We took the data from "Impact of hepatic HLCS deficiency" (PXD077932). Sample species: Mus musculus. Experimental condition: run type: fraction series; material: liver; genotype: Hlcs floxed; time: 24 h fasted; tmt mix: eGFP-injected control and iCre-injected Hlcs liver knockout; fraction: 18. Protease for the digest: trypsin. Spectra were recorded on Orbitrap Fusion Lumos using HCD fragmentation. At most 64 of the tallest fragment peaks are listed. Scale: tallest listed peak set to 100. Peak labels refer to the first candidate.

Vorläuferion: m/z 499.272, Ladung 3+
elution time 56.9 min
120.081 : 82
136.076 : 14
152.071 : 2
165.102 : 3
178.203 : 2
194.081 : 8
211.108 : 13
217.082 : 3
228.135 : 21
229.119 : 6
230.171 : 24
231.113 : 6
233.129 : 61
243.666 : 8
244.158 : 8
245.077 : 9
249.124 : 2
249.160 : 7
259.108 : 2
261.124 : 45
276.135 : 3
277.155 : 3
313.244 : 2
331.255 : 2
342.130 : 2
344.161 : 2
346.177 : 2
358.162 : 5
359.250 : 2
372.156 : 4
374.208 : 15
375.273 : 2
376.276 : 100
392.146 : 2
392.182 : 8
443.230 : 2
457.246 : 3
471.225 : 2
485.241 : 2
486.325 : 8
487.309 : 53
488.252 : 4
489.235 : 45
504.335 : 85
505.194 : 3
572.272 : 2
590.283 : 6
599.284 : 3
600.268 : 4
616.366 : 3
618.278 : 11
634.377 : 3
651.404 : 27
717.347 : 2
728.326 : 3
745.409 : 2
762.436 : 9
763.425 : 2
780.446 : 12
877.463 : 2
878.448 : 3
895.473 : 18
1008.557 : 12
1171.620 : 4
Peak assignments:
* 120.081 = F immonium
* 136.076 = Y immonium
* 211.108 = b2-17
* 217.082 = int. DE-28
* 228.135 = b2
* 229.119 = int. LD
* 230.171 = tag ion
* 233.129 = int. PY-28
* 244.158 = y2-17^2+
* 245.077 = int. DE
* 249.160 = int. YL-28
* 261.124 = int. PY
* 276.135 = int. FQ
* 277.155 = int. YL
* 358.162 = int. LDE
* 359.250 = y1-17
* 374.208 = int. PYL
* 376.276 = y1
* 392.146 = int. DEF
* 392.182 = int. YLD
* 471.225 = b4-17
* 486.325 = y2-18
* 487.309 = y2-17
* 488.252 = b4
* 489.235 = int. PYLD
* 504.335 = y2
* 618.278 = int. PYLDE
* 634.377 = y3-17
* 651.404 = y3
* 762.436 = y4-18
* 763.425 = y4-17
* 780.446 = y4
* 877.463 = y5-18
* 878.448 = y5-17
* 895.473 = y5
* 1008.557 = y6
* 1171.620 = y7
Shortlist: {"VQPYLDEFQK(+229.16)": "99%"}
Modified residues: a TMT 6/10/11-plex tag on K10 | Calculated monoisotopic mass: 1494.7921 Da | Backbone bonds with an ion: 8 of 9 | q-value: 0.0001 | Measured neutral mass: 1494.794 Da